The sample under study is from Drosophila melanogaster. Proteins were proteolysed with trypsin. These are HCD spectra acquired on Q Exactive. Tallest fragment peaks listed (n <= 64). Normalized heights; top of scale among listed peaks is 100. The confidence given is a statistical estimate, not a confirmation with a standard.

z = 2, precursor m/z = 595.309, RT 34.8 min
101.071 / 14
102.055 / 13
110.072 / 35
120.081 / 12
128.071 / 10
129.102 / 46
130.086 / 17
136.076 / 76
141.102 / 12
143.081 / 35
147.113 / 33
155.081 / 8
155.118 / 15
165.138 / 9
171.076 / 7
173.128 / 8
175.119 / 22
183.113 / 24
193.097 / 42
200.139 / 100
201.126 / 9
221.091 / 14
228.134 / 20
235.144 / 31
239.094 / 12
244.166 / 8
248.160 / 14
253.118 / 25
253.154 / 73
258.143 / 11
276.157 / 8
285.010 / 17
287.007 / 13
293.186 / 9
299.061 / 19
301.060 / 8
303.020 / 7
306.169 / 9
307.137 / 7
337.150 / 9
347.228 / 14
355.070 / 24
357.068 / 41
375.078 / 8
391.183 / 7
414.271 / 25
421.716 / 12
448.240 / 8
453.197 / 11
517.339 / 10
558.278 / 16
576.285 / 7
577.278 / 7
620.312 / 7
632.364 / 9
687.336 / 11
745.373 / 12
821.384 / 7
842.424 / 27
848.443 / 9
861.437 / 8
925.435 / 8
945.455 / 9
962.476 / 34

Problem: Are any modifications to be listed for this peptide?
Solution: No reportable modification.

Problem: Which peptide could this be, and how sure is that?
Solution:
1. NINSEDGLVTK | high

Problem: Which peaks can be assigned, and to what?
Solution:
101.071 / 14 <?>
102.055 / 13 <imm. E>
110.072 / 35 <?>
120.081 / 12 <?>
128.071 / 10 <?>
129.102 / 46 <y1-H2O>
130.086 / 17 <y1-NH3>
136.076 / 76 <?>
141.102 / 12 <?>
143.081 / 35 <?>
147.113 / 33 <y1>
155.081 / 8 <?>
155.118 / 15 <?>
165.138 / 9 <?>
171.076 / 7 <?>
173.128 / 8 <?>
175.119 / 22 <?>
183.113 / 24 <?>
193.097 / 42 <?>
200.139 / 100 <a2>
201.126 / 9 <?>
221.091 / 14 <?>
228.134 / 20 <b2>
235.144 / 31 <?>
239.094 / 12 <?>
244.166 / 8 <?>
248.160 / 14 <y2>
253.118 / 25 <?>
253.154 / 73 <?>
258.143 / 11 <?>
276.157 / 8 <?>
285.010 / 17 <?>
287.007 / 13 <?>
293.186 / 9 <?>
299.061 / 19 <?>
301.060 / 8 <?>
303.020 / 7 <?>
306.169 / 9 <?>
307.137 / 7 <?>
337.150 / 9 <?>
347.228 / 14 <y3>
355.070 / 24 <?>
357.068 / 41 <?>
375.078 / 8 <?>
391.183 / 7 <?>
414.271 / 25 <?>
421.716 / 12 <?>
448.240 / 8 <?>
453.197 / 11 <?>
517.339 / 10 <y5>
558.278 / 16 <?>
576.285 / 7 <?>
577.278 / 7 <?>
620.312 / 7 <?>
632.364 / 9 <y6>
687.336 / 11 <?>
745.373 / 12 <?>
821.384 / 7 <?>
842.424 / 27 <?>
848.443 / 9 <y8>
861.437 / 8 <?>
925.435 / 8 <b9-NH3>
945.455 / 9 <y9-NH3>
962.476 / 34 <y9>